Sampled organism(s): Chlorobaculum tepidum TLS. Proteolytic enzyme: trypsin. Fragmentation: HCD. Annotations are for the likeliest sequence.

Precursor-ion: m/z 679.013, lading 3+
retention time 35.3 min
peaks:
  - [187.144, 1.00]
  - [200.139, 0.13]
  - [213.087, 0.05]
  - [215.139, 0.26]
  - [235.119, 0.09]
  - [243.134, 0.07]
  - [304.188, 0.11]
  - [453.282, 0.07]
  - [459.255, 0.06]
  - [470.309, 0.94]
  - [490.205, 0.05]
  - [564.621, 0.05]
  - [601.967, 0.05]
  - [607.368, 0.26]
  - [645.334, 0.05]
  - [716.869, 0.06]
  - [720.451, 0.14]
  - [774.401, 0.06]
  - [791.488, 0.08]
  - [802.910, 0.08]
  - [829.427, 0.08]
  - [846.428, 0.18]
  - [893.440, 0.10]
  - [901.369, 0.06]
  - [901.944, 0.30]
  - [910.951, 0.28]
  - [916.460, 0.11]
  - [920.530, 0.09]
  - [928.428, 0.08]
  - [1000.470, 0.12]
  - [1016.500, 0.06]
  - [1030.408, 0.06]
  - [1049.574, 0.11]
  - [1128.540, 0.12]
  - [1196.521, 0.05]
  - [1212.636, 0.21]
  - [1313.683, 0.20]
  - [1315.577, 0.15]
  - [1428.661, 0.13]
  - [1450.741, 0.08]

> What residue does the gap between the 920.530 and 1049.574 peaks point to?
The step is 129.044; glutamate (E) has residue mass 129.043 and matches it.

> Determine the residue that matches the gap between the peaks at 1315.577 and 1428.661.
They sit 113.084 apart, and that matches leucine or isoleucine (L/I) (residue mass 113.084).

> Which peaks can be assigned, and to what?
y4 470.309 | y5 +H 607.368 | y5(2+) 304.188 | y6 +L 720.451 | y7 +A 791.488 | y8 +E 920.530 | y9 +E 1049.574 | y10 +Y 1212.636 | y11 +T 1313.683 | y12 +H 1450.741 | y13(2+) +P 774.401 | y14(2+) +G 802.910 | y15(2+) +S 846.428 | y15(3+) 564.621 | y16(2+) +E 910.951 | y17(3+) +I 645.334 | b2 +TI 215.139 | b12 1315.577 | b13 +L 1428.661 | y4-17 453.282 | y12-18(2+) 716.869 | y16-18(2+) 901.944 | a2 187.144 | internal PH 235.119 | internal IE 243.134

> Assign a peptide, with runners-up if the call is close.
TIESGPHTYEEALHPVVR 0.99